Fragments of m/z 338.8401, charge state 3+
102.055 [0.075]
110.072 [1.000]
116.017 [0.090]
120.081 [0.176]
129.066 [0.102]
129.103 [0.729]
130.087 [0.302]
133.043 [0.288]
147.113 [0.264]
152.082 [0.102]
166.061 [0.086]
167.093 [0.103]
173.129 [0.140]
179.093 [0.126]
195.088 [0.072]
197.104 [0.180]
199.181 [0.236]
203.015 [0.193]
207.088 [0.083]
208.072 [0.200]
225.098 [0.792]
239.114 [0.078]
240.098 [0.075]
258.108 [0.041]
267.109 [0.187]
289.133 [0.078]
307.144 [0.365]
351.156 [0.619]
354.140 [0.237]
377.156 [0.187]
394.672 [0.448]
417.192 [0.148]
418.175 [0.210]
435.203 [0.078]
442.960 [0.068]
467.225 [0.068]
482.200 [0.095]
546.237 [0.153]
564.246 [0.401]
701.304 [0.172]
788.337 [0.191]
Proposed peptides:
  IISHEQC(cam)K (prob. 99%)
Chemical formula: C42H71N13O14S
Explained intensity: 82%
Bonds covered: 6 of 7
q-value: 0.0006
Source protein: Urokinase-type plasminogen activator (Plau, P29598)
Position in protein: 340-347
Measured neutral mass: 1013.498 Da
Order taken from the database: none
Explained peaks: imm(E) (102.055); imm(H) (110.072); y1-18 (129.103); y1-17 (130.087); imm(C(cam)) (133.043); y1 (147.113); SH-28 internal (197.104); a2 (199.181); SH-18 internal (207.088); SH internal (225.098); HE-28 internal (239.114); EQ-18 internal (240.098); EQ internal (258.108); HE internal (267.109); y2-18 (289.133); y2 (307.144); y5^2+ (351.156); SHE internal (354.140); y6^2+ (394.672); y3-18 (417.192); y3-17 (418.175); y3 (435.203); ISHE internal (467.225); SHEQ internal (482.200); y4-18 (546.237); y4 (564.246); y5 (701.304); y6 (788.337)

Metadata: Sampled organism(s): Rattus norvegicus. Sample details: method: nanoLC-MS/MS, data-dependent acquisition, label-free. Proteolysis was carried out with trypsin.